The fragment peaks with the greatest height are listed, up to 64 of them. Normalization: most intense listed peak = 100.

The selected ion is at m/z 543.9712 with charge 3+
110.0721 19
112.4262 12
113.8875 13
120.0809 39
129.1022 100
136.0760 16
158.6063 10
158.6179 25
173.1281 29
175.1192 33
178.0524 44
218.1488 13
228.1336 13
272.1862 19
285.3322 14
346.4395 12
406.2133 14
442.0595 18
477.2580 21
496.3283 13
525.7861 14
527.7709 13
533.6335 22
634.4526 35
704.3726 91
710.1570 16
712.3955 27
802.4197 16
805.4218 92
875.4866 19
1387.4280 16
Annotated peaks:
y2: 218.1488
y4: 406.2133
y8: 704.3726
y9: 805.4218
b6: 712.3955
y1-H2O: 129.1022
int GGL: 228.1336
Likeliest peptide: EKVINQLTGGLAGMAK (confidence 0.90)
PTMs: none
Elemental formula: C70H124N20O22S
Cleavages seen: 5 of 15
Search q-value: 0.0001
From protein: Dihydrolipoyl dehydrogenase (lpdA, P0A9P2)
Taxon: Escherichia coli

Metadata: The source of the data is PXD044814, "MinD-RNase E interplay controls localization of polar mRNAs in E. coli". Organism(s): Escherichia coli. Conditions of this sample: strain: chi1488 (minicell-producing); material: minicells (cell poles); extract: anti-GFP pull-down of MS2-GFP-bound RNA, on-bead tryptic digest. Peptides were generated by digestion with trypsin. Instrument = Q Exactive Plus. Fragment peaks have been charge-reduced to 1+ wherever their charge could be determined.